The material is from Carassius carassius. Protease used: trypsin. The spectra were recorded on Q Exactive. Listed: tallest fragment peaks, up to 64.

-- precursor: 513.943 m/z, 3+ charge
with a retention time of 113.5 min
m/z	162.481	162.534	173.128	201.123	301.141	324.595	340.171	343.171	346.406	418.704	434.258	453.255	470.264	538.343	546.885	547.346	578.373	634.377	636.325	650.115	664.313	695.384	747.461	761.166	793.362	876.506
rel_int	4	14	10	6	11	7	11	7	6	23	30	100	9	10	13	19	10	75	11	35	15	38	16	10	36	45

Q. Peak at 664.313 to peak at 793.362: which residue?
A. Between the peaks lies a gap of 129.049, matching glutamate (E), for which the residue mass is 129.043.

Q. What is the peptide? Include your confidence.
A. RNS(ph)LIEISLSSLK (confidence 99%)

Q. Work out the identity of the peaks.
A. 173.128 -> int(IS-CO), 201.123 -> int(IS), 340.171 -> b3-H3PO4, 434.258 -> y4, 453.255 -> b4-H3PO4, 547.346 -> y5, 634.377 -> y6, 636.325 -> a5, 664.313 -> b5, 695.384 -> b6-H3PO4, 747.461 -> y7, 793.362 -> b6, 876.506 -> y8